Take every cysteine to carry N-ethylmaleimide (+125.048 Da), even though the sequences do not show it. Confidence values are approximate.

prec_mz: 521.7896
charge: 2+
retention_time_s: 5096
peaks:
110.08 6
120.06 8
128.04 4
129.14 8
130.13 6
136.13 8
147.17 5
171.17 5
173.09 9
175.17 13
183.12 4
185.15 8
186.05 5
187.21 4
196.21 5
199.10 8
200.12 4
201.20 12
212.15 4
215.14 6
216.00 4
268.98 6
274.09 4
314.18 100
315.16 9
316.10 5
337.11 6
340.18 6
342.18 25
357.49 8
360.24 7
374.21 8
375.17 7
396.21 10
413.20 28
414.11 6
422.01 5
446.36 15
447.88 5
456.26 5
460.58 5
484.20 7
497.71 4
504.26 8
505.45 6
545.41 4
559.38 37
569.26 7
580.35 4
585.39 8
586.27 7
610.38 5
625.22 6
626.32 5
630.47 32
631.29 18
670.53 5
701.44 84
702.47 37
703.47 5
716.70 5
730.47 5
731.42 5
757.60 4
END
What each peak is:
mz,ion
175.17,y1
201.20,a1
314.18,a2
342.18,b2
396.21,b3-NH3
413.20,b3
414.11,b3 isotope
446.36,y4
456.26,a4
484.20,b4
559.38,y5
630.47,y6
631.29,y6 isotope
701.44,y7
702.47,y7 isotope
Best match: CLAALASLR
Match confidence: 0.99
Mods: only the fixed ones; Calculated mass: 1041.5641 Da; Error: +0.5 ppm; Intensity explained: 60%; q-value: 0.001; Order not fixed by the main ion series: C1-L2, A6-L8

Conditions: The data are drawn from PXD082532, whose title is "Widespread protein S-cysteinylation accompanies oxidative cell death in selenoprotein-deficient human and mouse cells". Organisms in this study: Homo sapiens and Mus musculus. Experimental condition: extract: in-gel tryptic digest. Digest: trypsin. The measurements used Orbitrap Fusion Lumos as the mass spectrometer and HCD for fragmentation. The fragment scans are low resolution (about ±0.5 m/z).